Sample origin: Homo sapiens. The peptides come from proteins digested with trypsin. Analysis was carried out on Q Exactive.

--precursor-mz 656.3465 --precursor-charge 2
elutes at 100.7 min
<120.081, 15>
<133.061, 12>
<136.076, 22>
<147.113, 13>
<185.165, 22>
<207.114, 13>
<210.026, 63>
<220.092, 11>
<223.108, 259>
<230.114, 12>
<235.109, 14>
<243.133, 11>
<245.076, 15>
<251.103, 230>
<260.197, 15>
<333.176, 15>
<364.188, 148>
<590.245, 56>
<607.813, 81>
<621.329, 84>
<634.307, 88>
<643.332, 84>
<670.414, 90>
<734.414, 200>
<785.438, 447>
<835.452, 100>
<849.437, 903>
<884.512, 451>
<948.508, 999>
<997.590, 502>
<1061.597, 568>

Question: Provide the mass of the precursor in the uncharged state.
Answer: 1310.678 Da, obtained as 2 × (m/z − 1.00728).

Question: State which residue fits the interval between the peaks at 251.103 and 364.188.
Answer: Taking the difference yields 113.085, in agreement with leucine or isoleucine (L/I), residue mass 113.084.

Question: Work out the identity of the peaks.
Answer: imm(Y) 136.076, y1+ 147.113, a2+ 223.108, b2+ 251.103, y2+ 260.197, b3+ 364.188, y5+ 621.329, y6-CH4SO+ 670.414, y6+ 734.414, y7-CH4SO+ 785.438, y7+ 849.437, y8-CH4SO+ 884.512, y8+ 948.508, y9-CH4SO+ 997.590, y9+ 1061.597

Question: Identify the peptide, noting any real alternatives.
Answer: SYLVDLDM[Oxidation]VLK
ID confidence: 0.99

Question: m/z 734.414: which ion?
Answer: At m/z 734.414 the ion is y6+, which denotes the last 6 residues (LDMVLK), charge 1+.